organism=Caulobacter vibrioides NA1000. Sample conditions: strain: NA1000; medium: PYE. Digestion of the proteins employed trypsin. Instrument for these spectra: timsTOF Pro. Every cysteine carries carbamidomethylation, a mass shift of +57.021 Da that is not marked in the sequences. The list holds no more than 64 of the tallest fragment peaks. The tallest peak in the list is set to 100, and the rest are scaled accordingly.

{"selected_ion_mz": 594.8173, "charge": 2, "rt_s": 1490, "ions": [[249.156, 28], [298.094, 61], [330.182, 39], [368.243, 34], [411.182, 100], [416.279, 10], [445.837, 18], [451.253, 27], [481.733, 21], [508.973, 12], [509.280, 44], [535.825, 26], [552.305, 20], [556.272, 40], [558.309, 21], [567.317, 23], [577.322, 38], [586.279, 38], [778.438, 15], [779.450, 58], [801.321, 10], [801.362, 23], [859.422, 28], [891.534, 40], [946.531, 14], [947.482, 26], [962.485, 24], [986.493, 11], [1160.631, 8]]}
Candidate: CHLVGAYALGK
Assignment confidence: 0.90
Also possible: nothing close
Modifications: only the fixed ones; Calculated mass: 1187.6121 Da; Precursor error: +6.7 ppm; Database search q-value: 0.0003; Protein's organism: Caulobacter vibrioides; Precursor neutral mass: 1187.620 Da; Residues whose order the peaks leave open: C1-H2, V4-Y7, A8-K11
Annotation:
| m/z | ion |
|---|---|
| 298.094 | b2 |
| 411.182 | b3 |
| 778.438 | y8 |
| 801.362 | b7 |
| 891.534 | y9 |